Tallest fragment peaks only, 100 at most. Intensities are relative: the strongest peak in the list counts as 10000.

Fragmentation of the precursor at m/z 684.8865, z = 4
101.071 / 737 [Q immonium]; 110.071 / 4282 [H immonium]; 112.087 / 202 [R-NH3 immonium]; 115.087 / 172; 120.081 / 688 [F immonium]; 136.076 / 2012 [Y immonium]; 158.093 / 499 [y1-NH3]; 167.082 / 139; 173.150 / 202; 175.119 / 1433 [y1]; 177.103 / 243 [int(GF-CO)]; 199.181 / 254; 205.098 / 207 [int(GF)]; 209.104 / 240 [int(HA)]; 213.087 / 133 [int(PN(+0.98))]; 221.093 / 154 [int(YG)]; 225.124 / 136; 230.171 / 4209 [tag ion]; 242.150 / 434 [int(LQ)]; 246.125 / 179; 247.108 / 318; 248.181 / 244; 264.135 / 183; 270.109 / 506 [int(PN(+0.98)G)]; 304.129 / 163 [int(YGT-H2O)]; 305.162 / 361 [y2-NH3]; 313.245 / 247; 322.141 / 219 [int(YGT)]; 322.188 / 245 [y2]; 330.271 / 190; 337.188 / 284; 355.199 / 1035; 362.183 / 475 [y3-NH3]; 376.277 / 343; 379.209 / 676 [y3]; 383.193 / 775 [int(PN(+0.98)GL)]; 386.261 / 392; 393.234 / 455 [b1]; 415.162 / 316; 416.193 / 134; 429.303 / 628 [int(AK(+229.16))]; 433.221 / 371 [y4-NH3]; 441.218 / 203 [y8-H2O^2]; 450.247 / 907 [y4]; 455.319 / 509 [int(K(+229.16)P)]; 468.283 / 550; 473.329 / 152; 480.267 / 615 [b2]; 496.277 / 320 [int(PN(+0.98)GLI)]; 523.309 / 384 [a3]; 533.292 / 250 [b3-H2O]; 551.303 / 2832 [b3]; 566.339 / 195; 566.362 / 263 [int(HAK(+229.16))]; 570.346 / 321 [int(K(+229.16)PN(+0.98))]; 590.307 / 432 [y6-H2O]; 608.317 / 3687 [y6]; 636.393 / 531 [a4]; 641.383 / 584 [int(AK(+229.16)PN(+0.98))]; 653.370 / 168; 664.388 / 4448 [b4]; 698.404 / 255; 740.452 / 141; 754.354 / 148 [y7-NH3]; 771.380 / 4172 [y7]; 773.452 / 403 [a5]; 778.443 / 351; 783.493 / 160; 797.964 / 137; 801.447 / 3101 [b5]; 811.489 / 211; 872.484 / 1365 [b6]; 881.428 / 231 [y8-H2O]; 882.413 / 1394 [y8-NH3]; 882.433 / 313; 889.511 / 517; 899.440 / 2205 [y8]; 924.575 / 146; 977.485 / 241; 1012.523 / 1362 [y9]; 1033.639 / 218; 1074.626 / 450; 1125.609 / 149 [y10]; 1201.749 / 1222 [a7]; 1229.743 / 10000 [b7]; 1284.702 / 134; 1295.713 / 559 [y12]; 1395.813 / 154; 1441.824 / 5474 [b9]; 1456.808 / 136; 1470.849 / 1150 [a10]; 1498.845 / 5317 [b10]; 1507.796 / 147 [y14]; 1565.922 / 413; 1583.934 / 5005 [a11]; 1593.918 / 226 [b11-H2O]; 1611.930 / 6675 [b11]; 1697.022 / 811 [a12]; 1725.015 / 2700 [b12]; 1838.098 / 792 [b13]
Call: (+229.16)-YSALHAK(+229.16)PN(+0.98)GLILQYGTAGFR, probability 0.95
Elemental formula: C121[13C]8H200N30[15N]2O33
Calculated monoisotopic mass: 2735.5165 Da
Matched intensity: 90%
Source protein: Phosphoacetylglucosamine mutase (PGM3, O95394)
Protein positions: 9-29
Precursor neutral mass: 2735.517 Da
Residues whose order the peaks leave open: P8-N9, G16-T17

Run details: Origin (species): Homo sapiens. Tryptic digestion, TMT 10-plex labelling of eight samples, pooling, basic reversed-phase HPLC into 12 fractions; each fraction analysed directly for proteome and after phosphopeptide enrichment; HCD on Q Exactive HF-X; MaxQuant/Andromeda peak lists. Recorded for this sample: strain: iPSC line with NKX2-1 GFP and SFTPC tdTomato reporters; material: iPSC-derived alveolar epithelial type 2 cells; genotype: doxycycline-inducible KRAS G12D in AAVS1; extract: whole proteome; tmt mix: doxycycline vs vehicle. Proteolytic enzyme: trypsin. Analysis was carried out on Q Exactive HF-X. The software merged each recognised isotope cluster into one peak at charge 1.